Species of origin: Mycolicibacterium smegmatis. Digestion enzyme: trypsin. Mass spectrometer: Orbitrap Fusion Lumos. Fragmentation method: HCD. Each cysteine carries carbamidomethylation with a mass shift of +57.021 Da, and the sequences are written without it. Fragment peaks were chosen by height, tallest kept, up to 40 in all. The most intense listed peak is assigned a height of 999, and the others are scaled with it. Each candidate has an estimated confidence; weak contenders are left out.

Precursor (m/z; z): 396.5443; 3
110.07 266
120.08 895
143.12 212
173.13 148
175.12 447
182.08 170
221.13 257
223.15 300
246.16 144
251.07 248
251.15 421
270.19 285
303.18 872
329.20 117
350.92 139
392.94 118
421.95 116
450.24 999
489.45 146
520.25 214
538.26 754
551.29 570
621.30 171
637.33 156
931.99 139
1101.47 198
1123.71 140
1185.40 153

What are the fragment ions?
y1 +R at 175.12, y2 +A at 246.16, y3 +G at 303.18, y4 +F at 450.24, y5 +T at 551.29, b2 +HL at 251.15, b5 +ATD at 538.26, b6 +V at 637.33, b5-H2O at 520.25, a2 at 223.15, H immonium at 110.07, F immonium at 120.08

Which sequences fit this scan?
HLATDVTFGAR
Estimated probability: 0.99

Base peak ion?
m/z 450.24 = y4; the last 4 residues (FGAR), charge 1+.

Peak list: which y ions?
y1, y2, y3, y4 and y5.

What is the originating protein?
Retinol dehydrogenase 13 (MSMEG_5430, A0R3D1), residues 222 to 232.